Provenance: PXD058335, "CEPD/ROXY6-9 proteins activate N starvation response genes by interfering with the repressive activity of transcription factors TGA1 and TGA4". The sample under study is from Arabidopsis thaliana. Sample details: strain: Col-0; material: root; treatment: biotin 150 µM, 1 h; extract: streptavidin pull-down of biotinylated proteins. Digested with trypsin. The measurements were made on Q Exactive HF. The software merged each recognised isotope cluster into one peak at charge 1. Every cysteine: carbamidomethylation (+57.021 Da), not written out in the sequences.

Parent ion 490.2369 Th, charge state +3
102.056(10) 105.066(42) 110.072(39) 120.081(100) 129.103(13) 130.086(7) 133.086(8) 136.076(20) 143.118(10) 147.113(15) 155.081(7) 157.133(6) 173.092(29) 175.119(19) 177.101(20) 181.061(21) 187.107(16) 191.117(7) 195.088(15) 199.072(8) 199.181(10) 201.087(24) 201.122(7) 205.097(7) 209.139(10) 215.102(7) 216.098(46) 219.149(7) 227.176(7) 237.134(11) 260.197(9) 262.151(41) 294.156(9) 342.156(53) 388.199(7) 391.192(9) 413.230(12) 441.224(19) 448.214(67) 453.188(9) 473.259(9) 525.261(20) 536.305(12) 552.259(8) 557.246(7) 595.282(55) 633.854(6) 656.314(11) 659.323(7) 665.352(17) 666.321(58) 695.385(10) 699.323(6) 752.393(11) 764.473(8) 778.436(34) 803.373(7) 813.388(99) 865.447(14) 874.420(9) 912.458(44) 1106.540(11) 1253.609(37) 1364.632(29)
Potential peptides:
* SQFGHVFAFGESR: 99%
Modifications: none; Chemical formula: C67H93N19O19; Theoretical neutral mass: 1467.6895 Da; Precursor error: -0.4 ppm; Matched intensity: 66%; Bonds covered: 11 of 12; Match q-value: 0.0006; Precursor neutral mass: 1467.689 Da; Cleavage: one end was not made by the enzyme; Residues whose order the peaks leave open: S1-Q2
Identified fragments:
175.119 → y1
262.151 → y2
391.192 → y3
448.214 → y4
595.282 → y5
666.321 → y6
813.388 → y7
912.458 → y8
525.261 → y9(2+)
1106.540 → y10
1253.609 → y11
216.098 → b2
557.246 → b5
656.314 → b6
874.420 → b8
1364.632 → y12-NH3
199.072 → b2-NH3
177.101 → int FG-CO
195.088 → int GH
205.097 → int FG
209.139 → int HV-CO
237.134 → int HV
294.156 → int GHV
342.156 → int FGH
441.224 → int FGHV
102.056 → imm. E
110.072 → imm. H
120.081 → imm. F